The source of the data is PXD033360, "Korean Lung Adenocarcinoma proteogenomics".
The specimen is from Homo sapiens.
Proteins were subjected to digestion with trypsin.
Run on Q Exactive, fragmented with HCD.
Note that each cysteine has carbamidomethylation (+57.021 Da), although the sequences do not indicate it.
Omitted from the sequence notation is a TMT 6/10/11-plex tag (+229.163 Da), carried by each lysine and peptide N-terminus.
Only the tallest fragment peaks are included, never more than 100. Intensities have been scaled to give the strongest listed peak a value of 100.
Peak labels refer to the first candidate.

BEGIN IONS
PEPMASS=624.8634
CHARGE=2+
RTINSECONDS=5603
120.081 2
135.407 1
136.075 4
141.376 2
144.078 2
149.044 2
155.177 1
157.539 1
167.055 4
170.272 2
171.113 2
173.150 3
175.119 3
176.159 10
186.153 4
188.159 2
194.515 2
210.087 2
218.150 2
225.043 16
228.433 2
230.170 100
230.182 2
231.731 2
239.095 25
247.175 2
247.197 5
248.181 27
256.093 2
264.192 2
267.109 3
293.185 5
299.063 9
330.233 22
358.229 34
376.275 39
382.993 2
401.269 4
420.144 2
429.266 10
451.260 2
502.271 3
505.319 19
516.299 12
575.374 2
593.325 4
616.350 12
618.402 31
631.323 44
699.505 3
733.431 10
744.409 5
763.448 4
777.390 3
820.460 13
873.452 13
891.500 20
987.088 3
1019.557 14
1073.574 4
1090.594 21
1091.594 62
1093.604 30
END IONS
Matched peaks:
376.275,y1 +K
505.319,y2 +E
618.402,y3 +L
733.431,y4 +D
820.460,y5 +S
891.500,y6 +A
358.229,b1 +Q
429.266,b2 +A
516.299,b3 +S
631.323,b4 +D
744.409,b5 +L
873.452,b6 +E
330.233,a1
401.269,a2
616.350,parent-17^2
230.170,whole tag
Peptide: QASDLEK [0.45] / QASLDEK [0.25]
Two adjacent residues could be the other way round.
Neutral mass: 1247.712 Da